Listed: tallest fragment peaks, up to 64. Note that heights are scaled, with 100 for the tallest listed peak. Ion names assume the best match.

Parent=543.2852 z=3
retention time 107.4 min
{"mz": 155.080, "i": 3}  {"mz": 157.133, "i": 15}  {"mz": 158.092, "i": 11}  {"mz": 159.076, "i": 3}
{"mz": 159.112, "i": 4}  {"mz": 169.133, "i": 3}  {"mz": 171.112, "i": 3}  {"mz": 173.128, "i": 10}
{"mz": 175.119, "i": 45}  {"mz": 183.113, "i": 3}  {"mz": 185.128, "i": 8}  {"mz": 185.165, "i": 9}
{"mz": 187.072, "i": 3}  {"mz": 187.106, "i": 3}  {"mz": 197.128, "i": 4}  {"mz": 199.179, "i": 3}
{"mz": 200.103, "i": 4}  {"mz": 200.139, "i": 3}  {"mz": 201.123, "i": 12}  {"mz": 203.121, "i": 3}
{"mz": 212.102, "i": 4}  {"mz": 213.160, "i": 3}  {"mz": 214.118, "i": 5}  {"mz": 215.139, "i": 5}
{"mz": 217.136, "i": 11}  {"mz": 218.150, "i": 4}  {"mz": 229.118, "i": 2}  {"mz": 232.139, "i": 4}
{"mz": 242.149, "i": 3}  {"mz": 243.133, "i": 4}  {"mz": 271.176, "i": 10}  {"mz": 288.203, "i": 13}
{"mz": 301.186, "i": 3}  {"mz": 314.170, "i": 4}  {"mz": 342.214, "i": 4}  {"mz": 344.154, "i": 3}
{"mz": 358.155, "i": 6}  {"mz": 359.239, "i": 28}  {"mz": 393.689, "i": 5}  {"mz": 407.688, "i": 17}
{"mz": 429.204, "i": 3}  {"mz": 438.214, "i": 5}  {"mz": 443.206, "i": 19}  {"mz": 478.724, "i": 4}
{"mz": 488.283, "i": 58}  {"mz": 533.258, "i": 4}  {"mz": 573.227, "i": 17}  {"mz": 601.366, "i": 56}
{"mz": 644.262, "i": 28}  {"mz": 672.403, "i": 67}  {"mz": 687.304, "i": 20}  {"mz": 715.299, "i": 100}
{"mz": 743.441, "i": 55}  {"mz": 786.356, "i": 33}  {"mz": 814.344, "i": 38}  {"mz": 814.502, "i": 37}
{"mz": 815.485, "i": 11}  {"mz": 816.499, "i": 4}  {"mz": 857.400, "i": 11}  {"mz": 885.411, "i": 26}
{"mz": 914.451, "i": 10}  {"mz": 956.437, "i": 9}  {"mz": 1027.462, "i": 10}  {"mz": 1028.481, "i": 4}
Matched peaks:
y1: 175.119
y2: 288.203
y3: 359.239
y4: 488.283
y5: 601.366
y5++: 301.186
y6: 672.403
y7: 743.441
b2: 187.072
b5: 573.227
b6: 644.262
b7: 715.299
b7++: 358.155
b8++: 407.688
b9: 885.411
b9++: 443.206
b10: 956.437
b10++: 478.724
y1-NH3: 158.092
y2-NH3: 271.176
y3-NH3: 342.214
a2: 159.076
a7: 687.304
internal AL-CO: 157.133
internal AV: 171.112
internal AL: 185.128
internal AAA: 214.118
internal LE-CO: 215.139
internal AAV: 242.149
internal LE: 243.133
internal ALE: 314.170
Rank 1: ADRDDAAVAAALEALR
Estimated probability: 0.99
Modified residues: none
Theoretical neutral mass: 1626.8325 Da
Share of listed intensity explained: 71%
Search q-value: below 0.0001
From protein: Methylmalonyl-CoA mutase (SPO0368, Q5LXF8)
Precursor neutral mass: 1626.834 Da

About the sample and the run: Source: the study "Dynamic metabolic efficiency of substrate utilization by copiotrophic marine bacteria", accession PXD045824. Organisms in this study: Alteromonas macleodii and Ruegeria pomeroyi DSS-3. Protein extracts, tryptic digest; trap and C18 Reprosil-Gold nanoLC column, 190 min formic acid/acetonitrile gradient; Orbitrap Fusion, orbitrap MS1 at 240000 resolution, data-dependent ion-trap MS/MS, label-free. Enzyme: trypsin. Spectrometer: Orbitrap Fusion.